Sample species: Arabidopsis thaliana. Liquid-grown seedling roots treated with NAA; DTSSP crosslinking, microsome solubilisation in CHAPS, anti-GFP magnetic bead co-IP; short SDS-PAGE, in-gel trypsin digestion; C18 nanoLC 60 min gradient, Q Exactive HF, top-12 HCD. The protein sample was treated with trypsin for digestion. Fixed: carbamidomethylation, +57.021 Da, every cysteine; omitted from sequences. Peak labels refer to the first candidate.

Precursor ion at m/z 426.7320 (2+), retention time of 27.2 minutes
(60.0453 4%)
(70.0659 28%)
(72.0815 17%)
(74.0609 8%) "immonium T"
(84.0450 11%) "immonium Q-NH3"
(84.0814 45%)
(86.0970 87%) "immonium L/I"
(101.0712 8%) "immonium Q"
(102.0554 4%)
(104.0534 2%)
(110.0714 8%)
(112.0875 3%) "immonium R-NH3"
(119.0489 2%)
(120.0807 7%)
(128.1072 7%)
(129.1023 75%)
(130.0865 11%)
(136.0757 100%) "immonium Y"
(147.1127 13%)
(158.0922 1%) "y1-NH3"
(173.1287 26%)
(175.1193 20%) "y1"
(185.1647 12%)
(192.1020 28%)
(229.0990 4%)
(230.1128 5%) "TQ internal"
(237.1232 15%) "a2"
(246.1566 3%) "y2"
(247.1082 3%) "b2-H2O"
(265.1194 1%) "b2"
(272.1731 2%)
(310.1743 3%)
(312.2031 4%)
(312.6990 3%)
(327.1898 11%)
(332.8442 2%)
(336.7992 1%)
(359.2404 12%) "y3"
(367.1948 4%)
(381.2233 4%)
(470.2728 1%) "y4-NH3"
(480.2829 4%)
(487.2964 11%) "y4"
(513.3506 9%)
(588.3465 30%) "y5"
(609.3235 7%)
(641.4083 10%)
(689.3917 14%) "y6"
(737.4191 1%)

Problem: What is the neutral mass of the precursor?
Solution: First m/z − 1.00728, then × 2: 851.449 Da.

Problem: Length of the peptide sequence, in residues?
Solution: 7 residues.

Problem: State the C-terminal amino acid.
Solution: Arginine (R)

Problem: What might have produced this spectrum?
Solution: YTTQIAR [firm, 99%]

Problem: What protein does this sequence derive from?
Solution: Cationic amino acid transporter 8, vacuolar (CAT8, Q9SHH0), residues 384 to 390 (shared; other genes: 2).

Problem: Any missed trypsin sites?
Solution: No, none.

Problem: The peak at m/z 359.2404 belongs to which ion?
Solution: mz=359.2404; ion=y3; description=the last 3 residues (IAR), charge 1+